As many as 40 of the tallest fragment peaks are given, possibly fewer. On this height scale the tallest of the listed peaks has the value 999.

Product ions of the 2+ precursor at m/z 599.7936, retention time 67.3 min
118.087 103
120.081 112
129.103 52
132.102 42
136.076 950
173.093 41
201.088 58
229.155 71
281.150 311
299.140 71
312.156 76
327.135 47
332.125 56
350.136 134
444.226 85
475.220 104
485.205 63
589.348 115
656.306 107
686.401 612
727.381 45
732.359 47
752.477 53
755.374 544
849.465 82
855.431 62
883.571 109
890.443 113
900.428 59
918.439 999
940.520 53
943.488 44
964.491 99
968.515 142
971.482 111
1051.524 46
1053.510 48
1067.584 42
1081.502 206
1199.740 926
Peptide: KEWPDVYYV
P(correct): 0.99
Modified residues: none
Chemical formula: C59H79N11O16
Share of listed intensity explained: 55%
Bond coverage: 5 of 8
Taxon: Homo sapiens
Assignments: y1 (118.087), imm Y (136.076), y2 (281.150), int(YY-CO) (299.140), int(PDV) (312.156), int(YY) (327.135), b3 (444.226), int(PDVY) (475.220), b5 (656.306), a6 (727.381), b6 (755.374), a7 (890.443), b7-H2O (900.428), b7 (918.439), a8 (1053.510), b8 (1081.502)

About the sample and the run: The sample material stems from Homo sapiens. Immunopeptidomics of the human ECN90 beta-cell line, resting or exposed to interferon-alpha, to see how the cytokine changes the HLA class I peptide repertoire. Only interferon-alpha-treated runs are present in this subset, with biological replicates split into odd and even HPLC fractions. HLA-I immunoprecipitation with W6/32 antibody, peptides eluted in 10% acetic acid, fractionated by RP-HPLC (odd/even pools), analysed on Ultimate 3000 RSLCnano with Fusion Lumos, C18 column, DDA, label-free. The sample: strain: ECN90 beta-cell line; material: pancreatic beta cells; treatment: interferon-alpha; fraction: odd HPLC fractions pool. Protease: none.